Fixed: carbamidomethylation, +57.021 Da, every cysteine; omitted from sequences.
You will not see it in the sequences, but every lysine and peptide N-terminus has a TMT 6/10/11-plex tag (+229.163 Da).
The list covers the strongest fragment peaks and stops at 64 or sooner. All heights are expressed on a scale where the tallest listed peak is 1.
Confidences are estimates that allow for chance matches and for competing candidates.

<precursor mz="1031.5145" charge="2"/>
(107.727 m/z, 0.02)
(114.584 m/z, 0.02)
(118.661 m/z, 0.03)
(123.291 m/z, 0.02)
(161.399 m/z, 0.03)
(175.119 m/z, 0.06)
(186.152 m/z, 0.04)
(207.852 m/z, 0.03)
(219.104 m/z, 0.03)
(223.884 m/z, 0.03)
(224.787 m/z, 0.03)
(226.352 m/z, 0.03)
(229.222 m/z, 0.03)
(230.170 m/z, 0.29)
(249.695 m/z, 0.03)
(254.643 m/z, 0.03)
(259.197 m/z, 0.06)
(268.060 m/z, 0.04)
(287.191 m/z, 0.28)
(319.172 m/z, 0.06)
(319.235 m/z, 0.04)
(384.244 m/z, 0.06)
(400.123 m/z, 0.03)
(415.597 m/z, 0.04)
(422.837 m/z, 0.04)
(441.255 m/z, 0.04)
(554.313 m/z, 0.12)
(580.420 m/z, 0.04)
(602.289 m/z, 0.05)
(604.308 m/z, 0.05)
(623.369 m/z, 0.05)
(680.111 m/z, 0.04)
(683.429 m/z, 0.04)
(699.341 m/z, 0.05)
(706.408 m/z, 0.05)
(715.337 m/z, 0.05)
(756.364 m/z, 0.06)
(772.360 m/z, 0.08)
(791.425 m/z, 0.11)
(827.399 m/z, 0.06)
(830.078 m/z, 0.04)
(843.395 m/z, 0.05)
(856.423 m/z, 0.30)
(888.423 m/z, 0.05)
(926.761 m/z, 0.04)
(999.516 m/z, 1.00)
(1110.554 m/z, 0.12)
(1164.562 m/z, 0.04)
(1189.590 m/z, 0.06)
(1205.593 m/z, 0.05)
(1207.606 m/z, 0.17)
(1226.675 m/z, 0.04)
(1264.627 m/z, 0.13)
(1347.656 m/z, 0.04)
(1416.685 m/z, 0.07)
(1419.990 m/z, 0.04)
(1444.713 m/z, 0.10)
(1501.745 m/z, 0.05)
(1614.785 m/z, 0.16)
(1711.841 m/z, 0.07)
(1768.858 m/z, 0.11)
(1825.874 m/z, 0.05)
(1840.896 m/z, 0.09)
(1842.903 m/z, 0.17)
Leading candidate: GPP[Oxidation]GPM[Oxidation]GPP[Oxidation]GLAGPPGESGR
Conf.: 0.50
Runners-up: GPP[Oxidation]GP[Oxidation]MGPP[Oxidation]GLAGPPGESGR - 0.20
Peak annotations (best match): 999.516 is precursor-CH4SO(2+), 856.423 is y(19)-CH4SO(2+), 230.170 is cleaved tag, 287.191 is b(1), 1207.606 is y(13), 1614.785 is y(18)-CH4SO, 1264.627 is y(14), 554.313 is b(4), 1110.554 is y(12), 791.425 is b(7)-CH4SO, 1444.713 is y(16)-CH4SO, 1711.841 is y(19)-CH4SO, 1189.590 is y(13)-H2O, 827.399 is y(9), 384.244 is b(2), 319.172 is y(3), 756.364 is y(8), 175.119 is y(1), 259.197 is a(1), 699.341 is y(7), 888.423 is y(19)(2+), 602.289 is y(6), 604.308 is y(13)(2+), 1501.745 is y(17)-CH4SO, 1347.656 is y(15)-CH4SO

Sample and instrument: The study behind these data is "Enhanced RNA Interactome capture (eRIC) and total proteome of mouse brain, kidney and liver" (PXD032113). Sample species: Mus musculus. The sample: strain: C57BL/6J; genotype: wild type. The protease used was trypsin. The data come from Orbitrap Fusion Lumos.